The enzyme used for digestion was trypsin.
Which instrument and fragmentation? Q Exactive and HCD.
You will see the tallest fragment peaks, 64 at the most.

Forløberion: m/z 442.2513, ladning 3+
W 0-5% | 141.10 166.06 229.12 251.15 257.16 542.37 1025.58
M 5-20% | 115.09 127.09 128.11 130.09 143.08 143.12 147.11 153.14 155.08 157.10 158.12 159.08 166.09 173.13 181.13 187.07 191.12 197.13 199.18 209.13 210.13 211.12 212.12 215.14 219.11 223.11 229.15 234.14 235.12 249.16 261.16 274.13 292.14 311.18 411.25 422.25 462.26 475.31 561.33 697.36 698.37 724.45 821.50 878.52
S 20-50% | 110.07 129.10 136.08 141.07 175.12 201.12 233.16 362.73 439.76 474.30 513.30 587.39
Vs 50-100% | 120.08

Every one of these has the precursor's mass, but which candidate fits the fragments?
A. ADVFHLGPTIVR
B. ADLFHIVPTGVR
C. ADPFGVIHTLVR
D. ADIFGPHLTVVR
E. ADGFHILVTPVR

Option D.

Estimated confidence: 0.99
Fragment assignments: 110.07 [immonium H] | 120.08 [immonium F] | 127.09 [internal-GP-CO] | 155.08 [internal-GP] | 159.08 [a2] | 173.13 [internal-TV-CO] | 175.12 [y1] | 187.07 [b2] | 197.13 [internal-LT-H2O] | 201.12 [internal-TV] | 215.14 [internal-LT] | 229.12 [internal-DI] | 233.16 [internal-IF-CO] | 235.12 [internal-PH] | 251.15 [internal-HL] | 257.16 [y2-NH3] | 261.16 [internal-IF] | 292.14 [internal-GPH] | 362.73 [y6^2] | 411.25 [y7^2] | 439.76 [y8^2] | 474.30 [y4] | 513.30 [y9^2] | 561.33 [y10-NH3^2] | 587.39 [y5] | 724.45 [y6] | 821.50 [y7] | 878.52 [y8] | 1025.58 [y9]